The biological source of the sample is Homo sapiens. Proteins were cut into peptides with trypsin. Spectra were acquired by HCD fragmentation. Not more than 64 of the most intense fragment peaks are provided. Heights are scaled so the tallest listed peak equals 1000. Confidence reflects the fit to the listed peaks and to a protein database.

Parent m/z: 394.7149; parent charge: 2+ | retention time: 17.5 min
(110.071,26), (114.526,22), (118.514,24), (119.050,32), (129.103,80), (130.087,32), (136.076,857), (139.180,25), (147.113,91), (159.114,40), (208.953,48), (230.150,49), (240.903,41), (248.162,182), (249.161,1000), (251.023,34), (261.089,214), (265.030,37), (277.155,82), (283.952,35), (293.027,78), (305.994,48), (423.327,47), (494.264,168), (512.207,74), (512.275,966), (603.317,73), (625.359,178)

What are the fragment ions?
147.113  y1 +K
248.162  y2 +T
512.275  y4 +YT
625.359  y5 +I
277.155  b2 +YI
129.103  y1-H2O
130.087  y1-NH3
230.150  y2-H2O
494.264  y4-H2O
249.161  a2
136.076  Imm-Y

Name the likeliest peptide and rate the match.
YIYTTK (0.90)